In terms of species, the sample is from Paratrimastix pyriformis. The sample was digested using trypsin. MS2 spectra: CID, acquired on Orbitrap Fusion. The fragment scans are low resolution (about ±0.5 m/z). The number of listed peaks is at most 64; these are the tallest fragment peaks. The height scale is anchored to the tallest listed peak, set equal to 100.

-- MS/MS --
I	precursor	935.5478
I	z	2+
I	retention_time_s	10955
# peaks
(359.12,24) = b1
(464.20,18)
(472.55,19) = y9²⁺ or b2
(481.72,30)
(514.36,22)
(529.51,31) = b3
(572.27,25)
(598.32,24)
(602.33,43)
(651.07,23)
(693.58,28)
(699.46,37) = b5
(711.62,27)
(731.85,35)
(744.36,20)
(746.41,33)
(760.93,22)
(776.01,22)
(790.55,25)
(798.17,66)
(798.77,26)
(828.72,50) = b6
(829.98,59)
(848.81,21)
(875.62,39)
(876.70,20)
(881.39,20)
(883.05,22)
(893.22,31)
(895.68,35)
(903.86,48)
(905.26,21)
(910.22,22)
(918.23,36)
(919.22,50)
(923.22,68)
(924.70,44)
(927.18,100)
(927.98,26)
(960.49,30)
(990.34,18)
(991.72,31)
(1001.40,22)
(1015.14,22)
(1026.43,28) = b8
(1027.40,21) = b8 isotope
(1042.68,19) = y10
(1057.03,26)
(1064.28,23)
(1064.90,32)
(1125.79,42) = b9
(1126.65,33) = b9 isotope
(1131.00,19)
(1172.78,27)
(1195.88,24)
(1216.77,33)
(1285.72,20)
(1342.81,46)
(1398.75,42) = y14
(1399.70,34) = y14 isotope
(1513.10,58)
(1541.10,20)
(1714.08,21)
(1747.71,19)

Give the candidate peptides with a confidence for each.
[+229.1629]-ELGGLEVVVSLLEGAR (prob. 99%)

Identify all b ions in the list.
b1, b3, b5, b6, b8 and b9.

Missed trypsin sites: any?
It has none.

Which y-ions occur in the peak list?
y10 and y14.